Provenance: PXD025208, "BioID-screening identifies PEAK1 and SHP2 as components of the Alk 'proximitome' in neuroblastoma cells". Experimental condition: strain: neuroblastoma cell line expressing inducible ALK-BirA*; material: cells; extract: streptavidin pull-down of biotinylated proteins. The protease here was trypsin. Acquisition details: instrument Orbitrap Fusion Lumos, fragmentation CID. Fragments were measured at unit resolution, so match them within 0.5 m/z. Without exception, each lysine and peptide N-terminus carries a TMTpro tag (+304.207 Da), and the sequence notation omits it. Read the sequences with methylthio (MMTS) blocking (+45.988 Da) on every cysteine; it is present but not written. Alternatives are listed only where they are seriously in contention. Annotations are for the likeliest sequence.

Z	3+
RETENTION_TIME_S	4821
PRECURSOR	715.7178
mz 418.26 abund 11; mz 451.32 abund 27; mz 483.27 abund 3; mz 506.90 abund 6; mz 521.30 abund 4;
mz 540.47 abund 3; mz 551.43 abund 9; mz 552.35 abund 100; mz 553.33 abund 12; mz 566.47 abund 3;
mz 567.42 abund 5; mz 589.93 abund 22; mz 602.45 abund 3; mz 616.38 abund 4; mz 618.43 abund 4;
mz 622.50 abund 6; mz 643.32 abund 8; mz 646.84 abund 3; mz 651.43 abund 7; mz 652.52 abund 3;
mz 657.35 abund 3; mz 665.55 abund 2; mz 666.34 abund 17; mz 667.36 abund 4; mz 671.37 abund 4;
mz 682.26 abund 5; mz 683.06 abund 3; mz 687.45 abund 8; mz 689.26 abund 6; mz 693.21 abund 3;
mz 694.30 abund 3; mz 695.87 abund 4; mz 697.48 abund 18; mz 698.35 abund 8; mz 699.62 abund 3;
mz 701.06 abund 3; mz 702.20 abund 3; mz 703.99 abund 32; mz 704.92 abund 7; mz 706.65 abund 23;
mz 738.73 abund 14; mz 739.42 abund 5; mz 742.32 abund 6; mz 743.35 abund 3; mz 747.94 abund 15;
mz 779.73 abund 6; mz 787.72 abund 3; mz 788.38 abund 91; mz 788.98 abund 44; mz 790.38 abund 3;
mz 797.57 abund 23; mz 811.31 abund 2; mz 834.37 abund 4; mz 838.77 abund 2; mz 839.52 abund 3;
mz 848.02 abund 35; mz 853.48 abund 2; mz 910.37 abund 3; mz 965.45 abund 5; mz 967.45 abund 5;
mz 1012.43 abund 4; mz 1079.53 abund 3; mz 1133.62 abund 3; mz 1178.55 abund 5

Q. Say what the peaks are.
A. y1 451.32; y2 552.35; y3 651.43; y5 853.48; y6 967.45; b1 418.26; b2 567.42; b3 666.34; b5 834.37; b6 965.45; b7 1079.53; b8 1178.55; b8²⁺ 589.93; b9²⁺ 646.84; b10²⁺ 703.99; b11²⁺ 747.94; b12²⁺ 797.57; b13²⁺ 848.02; b11-H2O²⁺ 738.73; b12-H2O²⁺ 788.38; y2 isotope 553.33; y3 isotope 652.52; b3 isotope 667.36

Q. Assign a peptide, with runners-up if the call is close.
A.
  LCVPAMNVNDSVTK [very strong]

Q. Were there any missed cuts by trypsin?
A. Count: 0.